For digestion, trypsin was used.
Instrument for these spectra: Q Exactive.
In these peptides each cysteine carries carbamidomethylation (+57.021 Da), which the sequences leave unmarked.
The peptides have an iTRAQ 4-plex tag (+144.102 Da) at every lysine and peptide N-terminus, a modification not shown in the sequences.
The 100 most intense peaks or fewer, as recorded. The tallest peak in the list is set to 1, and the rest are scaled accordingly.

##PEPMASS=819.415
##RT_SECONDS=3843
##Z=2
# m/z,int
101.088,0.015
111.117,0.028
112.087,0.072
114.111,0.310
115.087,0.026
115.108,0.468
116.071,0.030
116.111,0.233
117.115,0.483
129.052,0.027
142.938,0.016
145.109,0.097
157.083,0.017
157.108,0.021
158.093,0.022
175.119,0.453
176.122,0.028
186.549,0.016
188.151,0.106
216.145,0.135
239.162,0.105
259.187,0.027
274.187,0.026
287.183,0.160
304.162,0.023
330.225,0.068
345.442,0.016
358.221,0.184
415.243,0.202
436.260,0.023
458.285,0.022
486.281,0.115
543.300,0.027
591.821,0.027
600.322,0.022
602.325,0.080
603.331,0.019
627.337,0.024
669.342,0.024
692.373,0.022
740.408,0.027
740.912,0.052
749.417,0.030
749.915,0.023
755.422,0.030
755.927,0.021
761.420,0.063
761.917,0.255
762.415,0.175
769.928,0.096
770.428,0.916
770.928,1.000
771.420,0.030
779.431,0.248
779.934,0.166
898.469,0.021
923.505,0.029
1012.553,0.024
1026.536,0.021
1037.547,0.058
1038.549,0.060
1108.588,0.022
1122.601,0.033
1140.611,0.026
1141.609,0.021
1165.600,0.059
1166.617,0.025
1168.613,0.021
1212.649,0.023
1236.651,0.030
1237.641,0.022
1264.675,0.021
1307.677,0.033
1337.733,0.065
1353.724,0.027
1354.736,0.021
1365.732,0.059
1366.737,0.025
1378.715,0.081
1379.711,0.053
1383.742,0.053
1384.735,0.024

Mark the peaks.
770.928 parent-H3PO4(2+) 13C, 770.428 parent-H3PO4(2+), 117.115 reporter, 115.108 reporter, 175.119 y1, 114.111 reporter, 116.111 reporter, 415.243 b4, 358.221 b3, 287.183 b2, 216.145 b1, 486.281 b5, 188.151 a1, 145.109 tag ion, 602.325 y5, 112.087 imm. R-NH3, 330.225 a3, 1365.732 b14-H3PO4, 176.122 y1 13C, 543.300 b6, 591.821 y12-H3PO4(2+), 259.187 a2, 1366.737 b14-H3PO4 13C, 669.342 b8-H3PO4, 627.337 y13-H3PO4(2+), 436.260 y7(2+), 304.162 y2, 600.322 b7, 158.093 y1-NH3, 458.285 a5, 157.108 y1-H2O, 603.331 y5 13C

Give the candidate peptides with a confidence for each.
AAAGAGGS[Phospho]LRAQVER
Conf.: almost certain, 99%

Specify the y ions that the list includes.
y1, y2, y5 and y7.